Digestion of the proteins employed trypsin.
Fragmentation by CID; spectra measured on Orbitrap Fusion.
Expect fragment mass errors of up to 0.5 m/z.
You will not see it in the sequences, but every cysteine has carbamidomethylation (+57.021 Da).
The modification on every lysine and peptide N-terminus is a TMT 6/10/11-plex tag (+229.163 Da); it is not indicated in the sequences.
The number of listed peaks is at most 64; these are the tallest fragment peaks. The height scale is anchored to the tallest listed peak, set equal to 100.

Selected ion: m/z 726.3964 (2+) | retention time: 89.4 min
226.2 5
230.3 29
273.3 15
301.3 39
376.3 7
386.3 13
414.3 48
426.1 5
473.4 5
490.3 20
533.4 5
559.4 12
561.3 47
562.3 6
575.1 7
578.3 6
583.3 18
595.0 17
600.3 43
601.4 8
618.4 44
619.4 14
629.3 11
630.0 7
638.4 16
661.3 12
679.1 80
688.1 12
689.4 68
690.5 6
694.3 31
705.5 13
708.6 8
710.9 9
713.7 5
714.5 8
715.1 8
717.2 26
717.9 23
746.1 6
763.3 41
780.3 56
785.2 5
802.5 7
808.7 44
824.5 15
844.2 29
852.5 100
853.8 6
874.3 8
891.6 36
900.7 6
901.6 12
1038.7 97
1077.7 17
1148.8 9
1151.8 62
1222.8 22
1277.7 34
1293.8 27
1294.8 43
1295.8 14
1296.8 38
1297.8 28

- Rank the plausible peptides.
  1. AIFQYPQAER (99%)

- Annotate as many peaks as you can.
  y5: 600.3
y6: 763.3
y7: 891.6
y8: 1038.7
y9: 1151.8
b1: 301.3
b2: 414.3
b3: 561.3
b4: 689.4
b5: 852.5
b7: 1077.7
b8: 1148.8
b9: 1277.7
y5-NH3: 583.3
y7-NH3: 874.3
a1: 273.3
a2: 386.3
a3: 533.4
a4: 661.3
a5: 824.5
precursor-H2O++: 717.2
b3 M+1: 562.3
y5 M+1: 601.4
b4 M+1: 690.5

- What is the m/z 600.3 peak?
  m/z 600.3: y5, the last 5 residues (PQAER), charge 1+.